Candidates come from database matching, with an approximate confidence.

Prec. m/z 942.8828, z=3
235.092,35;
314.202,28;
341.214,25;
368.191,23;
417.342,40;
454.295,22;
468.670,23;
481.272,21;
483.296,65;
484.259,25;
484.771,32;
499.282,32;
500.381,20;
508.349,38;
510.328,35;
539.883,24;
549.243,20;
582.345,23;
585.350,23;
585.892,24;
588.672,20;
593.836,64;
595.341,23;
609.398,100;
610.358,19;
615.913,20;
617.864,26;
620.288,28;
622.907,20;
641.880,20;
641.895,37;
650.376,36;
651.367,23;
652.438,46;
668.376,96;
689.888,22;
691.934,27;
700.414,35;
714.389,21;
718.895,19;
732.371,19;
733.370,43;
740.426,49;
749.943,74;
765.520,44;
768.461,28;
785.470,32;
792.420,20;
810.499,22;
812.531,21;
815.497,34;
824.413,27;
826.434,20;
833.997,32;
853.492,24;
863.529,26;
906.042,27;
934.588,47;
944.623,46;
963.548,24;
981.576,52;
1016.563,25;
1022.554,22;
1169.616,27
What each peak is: b4 at 341.214, y12-H2O(2+) at 714.389, b9-H2O at 826.434, y9 at 1022.554, y10 at 1169.616
Peptide call: AGLVMSAITVIILVLYFTVDTFVVNK
Match confidence: 0.60
Precursor neutral mass: 2825.627 Da

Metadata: Sample: Rattus norvegicus. Conditions of this sample: strain: Sprague-Dawley; material: dorsal hippocampus CA1; extract: K27 polyubiquitin immunoprecipitation; sex: female. Peptides were generated by digestion with trypsin. The instrument was Bruker Daltonics timsTOF series.